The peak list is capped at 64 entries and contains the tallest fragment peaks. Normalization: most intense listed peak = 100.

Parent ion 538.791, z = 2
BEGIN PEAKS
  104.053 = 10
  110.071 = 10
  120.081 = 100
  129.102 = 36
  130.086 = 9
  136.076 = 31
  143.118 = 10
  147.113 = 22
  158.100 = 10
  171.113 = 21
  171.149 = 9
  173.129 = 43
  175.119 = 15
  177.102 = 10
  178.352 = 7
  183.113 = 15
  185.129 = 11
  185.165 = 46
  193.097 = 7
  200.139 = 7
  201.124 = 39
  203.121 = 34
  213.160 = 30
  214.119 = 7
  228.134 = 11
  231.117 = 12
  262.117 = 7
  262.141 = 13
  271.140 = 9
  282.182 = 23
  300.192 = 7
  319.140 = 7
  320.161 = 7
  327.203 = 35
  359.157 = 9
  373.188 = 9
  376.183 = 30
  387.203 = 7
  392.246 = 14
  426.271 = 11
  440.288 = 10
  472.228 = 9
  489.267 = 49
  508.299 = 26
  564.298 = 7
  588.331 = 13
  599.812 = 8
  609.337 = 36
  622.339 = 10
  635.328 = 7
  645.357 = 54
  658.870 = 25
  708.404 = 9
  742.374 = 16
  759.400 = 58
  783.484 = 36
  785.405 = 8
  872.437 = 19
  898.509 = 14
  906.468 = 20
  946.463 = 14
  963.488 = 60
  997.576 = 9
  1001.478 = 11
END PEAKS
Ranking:
1. LGFNGVLNDK [near certain, 99%]
Bond coverage: 9 of 9; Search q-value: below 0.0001; Residues the ladder does not order: none
Peak labels:
imm. F 120.081
y9 963.488
y7 759.400
y6 645.357
y4 489.267
y1-H2O 129.102
internal VLN 327.203
y3 376.183
y1 147.113
b2 171.113
y8 906.468
y7-NH3 742.374
y9-NH3 946.463
y5 588.331
y2 262.141
a2 143.118
internal NGV 271.140
y3-NH3 359.157
y1-NH3 130.086
internal GFN 319.140

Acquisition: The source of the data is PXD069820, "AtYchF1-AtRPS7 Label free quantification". Taxon: Arabidopsis thaliana. The sample: material: whole seedlings; time: 11 days old. Enzyme: trypsin. Fragment spectra were generated by HCD and measured on Orbitrap Fusion Lumos.